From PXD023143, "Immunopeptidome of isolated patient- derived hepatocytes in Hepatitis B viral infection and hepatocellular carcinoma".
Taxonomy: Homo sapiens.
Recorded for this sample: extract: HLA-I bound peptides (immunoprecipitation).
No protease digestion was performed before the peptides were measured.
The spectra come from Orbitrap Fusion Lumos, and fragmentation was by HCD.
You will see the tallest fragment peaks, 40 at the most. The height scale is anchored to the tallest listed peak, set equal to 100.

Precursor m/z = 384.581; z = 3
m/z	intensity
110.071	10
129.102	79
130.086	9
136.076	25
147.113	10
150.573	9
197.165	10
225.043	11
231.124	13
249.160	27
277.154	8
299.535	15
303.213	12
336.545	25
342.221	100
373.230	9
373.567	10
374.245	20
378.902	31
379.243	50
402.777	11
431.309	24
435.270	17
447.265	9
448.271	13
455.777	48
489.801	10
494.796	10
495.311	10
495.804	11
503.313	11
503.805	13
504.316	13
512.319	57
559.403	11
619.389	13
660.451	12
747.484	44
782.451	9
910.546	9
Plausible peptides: {"KLYSTKKRK": 0.99}
Modifications: none; Formula: C52H94N16O13; Calculated monoisotopic mass: 1150.7186 Da; Protein match: Small ribosomal subunit protein bS6m (MRPS6, P82932); Protein positions: 116-124; Neutral mass: 1150.721 Da; Stretches of unproven order: none
Ions assigned: 147.113 = y_1 | 303.213 = y_2 | 431.309 = y_3 | 559.403 = y_4 | 660.451 = y_5 | 747.484 = y_6 | 374.245 = y_6^2 | 910.546 = y_7 | 455.777 = y_7^2 | 512.319 = y_8^2 | 503.313 = b_8^2 | 129.102 = y_1-H2O | 130.086 = y_1-NH3 | 447.265 = y_7-NH3^2 | 503.805 = y_8-NH3^2 | 494.796 = b_8-NH3^2 | 378.902 = parent-NH3^3 | 249.160 = LY-CO internal | 277.154 = LY internal | 136.076 = imm Y